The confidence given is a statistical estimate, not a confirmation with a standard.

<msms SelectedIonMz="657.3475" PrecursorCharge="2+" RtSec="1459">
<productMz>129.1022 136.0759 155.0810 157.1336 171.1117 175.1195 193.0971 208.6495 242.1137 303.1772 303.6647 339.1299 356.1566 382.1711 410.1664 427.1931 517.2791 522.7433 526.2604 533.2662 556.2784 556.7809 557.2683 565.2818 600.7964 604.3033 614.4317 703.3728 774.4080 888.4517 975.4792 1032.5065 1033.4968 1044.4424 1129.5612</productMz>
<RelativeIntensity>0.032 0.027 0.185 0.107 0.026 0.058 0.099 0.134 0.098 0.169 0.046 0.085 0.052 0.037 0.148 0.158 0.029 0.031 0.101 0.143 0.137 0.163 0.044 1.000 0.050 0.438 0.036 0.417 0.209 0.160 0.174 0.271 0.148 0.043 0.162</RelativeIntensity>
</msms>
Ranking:
#1 LAPGSNAVATEQR (0.99)
PTMs: none
Monoisotopic mass: 1312.6735 Da
Error: +5.3 ppm
Matched intensity: 82%
Bonds covered: 11 of 12
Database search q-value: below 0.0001
Observed mass: 1312.680 Da
Peak annotations:
155.0810	int(PG)
157.1336	a2
171.1117	int(AV)
175.1195	y1
242.1137	int(PGS)
303.1772	y2
356.1566	int(PGSN)
427.1931	int(PGSNA)
526.2604	int(PGSNAV)
533.2662	y4
556.2784	y11-H2O²⁺
556.7809	y11-H2O²⁺ iso1
565.2818	y11²⁺
600.7964	y12²⁺
604.3033	y5
703.3728	y6
774.4080	y7
888.4517	y8
975.4792	y9
1032.5065	y10
1129.5612	y11

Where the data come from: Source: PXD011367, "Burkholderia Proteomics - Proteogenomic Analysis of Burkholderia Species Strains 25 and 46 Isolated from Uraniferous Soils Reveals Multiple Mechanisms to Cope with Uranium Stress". Source organism: Burkholderia sp. H5.7(2011). Sample conditions: strain: SRS-46; genome: SAMN08567954; material: cells; treatment: untreated (no uranium); dose: 0 µM uranium; time: 1 day; medium: 4 M medium with 0.04% yeast extract. Enzymatic digestion was performed using trypsin. Source instrument: Q Exactive.